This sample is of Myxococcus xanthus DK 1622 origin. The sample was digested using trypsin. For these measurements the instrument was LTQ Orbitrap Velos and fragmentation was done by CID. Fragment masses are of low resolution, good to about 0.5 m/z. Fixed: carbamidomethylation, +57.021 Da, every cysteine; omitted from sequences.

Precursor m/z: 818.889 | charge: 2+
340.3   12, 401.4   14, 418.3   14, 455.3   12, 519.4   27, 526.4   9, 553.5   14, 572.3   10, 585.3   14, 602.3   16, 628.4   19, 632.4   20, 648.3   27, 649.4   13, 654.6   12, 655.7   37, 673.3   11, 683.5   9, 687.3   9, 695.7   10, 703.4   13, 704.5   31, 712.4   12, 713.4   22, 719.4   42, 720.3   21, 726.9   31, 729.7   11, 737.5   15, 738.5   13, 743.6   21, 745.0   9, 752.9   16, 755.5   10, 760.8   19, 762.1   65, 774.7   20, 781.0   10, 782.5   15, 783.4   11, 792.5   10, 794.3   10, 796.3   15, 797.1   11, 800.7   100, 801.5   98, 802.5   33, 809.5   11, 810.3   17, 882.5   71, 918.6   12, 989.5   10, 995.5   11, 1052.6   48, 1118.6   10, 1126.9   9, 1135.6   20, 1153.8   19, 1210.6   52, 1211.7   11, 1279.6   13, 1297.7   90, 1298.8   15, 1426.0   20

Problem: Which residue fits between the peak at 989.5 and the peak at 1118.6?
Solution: Spacing 129.1 -> glutamate (E), residue mass 129.0.

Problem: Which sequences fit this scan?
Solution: NPQSGTGLYAETGWR
Confidence: 99%
Could also be: -

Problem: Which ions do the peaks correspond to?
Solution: y3 +GWR at 418.3 | y4 +T at 519.4 | y5 +E at 648.3 | y6 +A at 719.4 | y7 +Y at 882.5 | y8 +L at 995.5 | y9 +G at 1052.6 | y11 +GT at 1210.6 | y12 +S at 1297.7 | y13^2 +Q at 713.4 | y14^2 +P at 762.1 | b3 +NPQ at 340.3 | b6 +SGT at 585.3 | b8 +GL at 755.5 | b9 +Y at 918.6 | b10 +A at 989.5 | b11 +E at 1118.6 | y10-H2O at 1135.6 | y13-H2O^2 at 704.5 | y5 iso1 at 649.4 | y6 iso1 at 720.3 | y11 iso1 at 1211.7 | y12 iso1 at 1298.8

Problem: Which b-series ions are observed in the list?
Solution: b3, b6, b8, b9, b10 and b11.

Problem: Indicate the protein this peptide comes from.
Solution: Porin (MXAN_5855, Q1D031), residues 302 to 316.

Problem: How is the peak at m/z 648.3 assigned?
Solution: m/z: 648.3 | Ion: y5 | Description: the last 5 residues (ETGWR), charge 1+